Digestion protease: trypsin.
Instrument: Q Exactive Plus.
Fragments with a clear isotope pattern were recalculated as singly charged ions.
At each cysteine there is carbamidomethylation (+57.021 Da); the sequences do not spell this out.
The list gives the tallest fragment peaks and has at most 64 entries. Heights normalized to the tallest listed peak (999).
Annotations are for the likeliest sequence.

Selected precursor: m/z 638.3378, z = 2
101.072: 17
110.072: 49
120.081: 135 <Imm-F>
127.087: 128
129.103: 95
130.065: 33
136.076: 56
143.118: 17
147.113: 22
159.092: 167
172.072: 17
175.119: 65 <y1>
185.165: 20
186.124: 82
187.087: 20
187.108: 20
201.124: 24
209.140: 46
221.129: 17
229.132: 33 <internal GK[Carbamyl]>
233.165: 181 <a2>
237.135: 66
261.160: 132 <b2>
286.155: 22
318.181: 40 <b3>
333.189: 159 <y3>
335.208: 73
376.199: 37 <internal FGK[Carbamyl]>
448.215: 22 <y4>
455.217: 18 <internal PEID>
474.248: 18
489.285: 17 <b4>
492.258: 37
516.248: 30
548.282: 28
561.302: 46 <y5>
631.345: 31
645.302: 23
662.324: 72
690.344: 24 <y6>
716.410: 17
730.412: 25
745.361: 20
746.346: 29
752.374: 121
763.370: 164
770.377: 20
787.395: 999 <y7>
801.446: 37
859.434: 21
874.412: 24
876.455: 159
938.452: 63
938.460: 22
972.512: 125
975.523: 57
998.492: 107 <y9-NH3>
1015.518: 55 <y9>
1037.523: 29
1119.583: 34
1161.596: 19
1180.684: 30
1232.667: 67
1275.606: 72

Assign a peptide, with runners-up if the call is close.
LFGK[Carbamyl]PEIDGTR
Estimated confidence: very likely, 90%